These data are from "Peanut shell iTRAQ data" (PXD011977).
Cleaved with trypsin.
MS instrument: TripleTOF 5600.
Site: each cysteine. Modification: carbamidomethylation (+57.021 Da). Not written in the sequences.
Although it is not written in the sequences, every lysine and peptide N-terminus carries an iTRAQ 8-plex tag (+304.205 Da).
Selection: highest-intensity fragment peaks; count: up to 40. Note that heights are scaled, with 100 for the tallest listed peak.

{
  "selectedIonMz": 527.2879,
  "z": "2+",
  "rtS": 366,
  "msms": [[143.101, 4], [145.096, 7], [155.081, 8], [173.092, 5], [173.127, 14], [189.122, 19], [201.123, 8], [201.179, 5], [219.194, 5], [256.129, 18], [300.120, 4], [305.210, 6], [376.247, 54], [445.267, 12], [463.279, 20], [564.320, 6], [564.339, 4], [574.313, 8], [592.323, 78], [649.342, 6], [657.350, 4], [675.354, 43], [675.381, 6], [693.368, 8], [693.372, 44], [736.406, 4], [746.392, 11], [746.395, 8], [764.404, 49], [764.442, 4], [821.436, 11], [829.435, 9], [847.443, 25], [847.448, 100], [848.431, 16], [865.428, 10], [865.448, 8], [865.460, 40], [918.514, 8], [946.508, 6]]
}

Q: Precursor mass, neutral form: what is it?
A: 1052.561 Da, which is the difference m/z − 1.00728 multiplied by 2.

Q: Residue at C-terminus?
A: Alanine [A].

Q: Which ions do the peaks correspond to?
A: 189.122 (y2); 376.247 (b1); 463.279 (b2); 592.323 (b3); 693.372 (b4); 764.404 (b5); 865.460 (b6); 445.267 (b2-H2O); 574.313 (b3-H2O); 675.354 (b4-H2O); 746.395 (b5-H2O); 847.448 (b6-H2O); 946.508 (b7-H2O); 736.406 (a5); 145.096 (TA-CO internal); 155.081 (TA-H2O internal); 173.092 (TA internal); 173.127 (TV-CO internal); 201.123 (TV internal); 305.210 (intact tag)

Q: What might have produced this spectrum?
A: ASETATVA - 0.99

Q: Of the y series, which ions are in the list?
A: y2.

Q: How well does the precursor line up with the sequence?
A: Theoretical m/z 527.2901; mass error -4.2 ppm.

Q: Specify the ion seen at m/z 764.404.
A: The signal at m/z 764.404 corresponds to b5, namely the first 5 residues (ASETA), charge 1+.